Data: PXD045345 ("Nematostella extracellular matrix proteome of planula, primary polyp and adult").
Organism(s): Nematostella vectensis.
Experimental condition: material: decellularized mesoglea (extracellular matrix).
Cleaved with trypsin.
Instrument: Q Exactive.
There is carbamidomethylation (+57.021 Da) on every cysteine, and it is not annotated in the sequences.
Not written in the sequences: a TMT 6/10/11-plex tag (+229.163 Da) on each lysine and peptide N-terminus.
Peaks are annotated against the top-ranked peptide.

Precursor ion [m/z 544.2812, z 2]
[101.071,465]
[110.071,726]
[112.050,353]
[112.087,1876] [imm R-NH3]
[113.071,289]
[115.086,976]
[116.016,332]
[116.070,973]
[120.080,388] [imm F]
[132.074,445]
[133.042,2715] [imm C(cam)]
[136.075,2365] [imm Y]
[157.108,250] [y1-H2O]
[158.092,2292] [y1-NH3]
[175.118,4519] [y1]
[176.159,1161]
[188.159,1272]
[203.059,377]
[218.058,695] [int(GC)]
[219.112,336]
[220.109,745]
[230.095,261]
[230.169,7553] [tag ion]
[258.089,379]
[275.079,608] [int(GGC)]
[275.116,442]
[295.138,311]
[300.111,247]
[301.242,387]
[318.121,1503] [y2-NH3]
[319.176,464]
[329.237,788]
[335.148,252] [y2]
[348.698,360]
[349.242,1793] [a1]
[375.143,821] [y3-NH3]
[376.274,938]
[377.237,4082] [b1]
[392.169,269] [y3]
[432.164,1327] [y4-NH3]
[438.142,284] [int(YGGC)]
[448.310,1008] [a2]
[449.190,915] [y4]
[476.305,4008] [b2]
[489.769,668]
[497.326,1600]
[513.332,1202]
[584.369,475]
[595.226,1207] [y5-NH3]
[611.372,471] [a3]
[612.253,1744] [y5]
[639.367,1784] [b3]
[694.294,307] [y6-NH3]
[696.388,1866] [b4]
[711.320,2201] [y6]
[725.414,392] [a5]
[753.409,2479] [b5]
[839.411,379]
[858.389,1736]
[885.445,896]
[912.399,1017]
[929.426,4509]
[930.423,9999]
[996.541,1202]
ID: FVYGGCR
Estimated confidence: near certain, 99%
Alternatives: n/a
Formula: C46[13C]4H75N12[15N]O12S
Monoisotopic mass: 1086.5483 Da
Protein match: BPTI/Kunitz inhibitor domain-containing protein (NEMVEDRAFT_v1g39945, A7RL41)
Residues: 30-36
Organism: Nematostella vectensis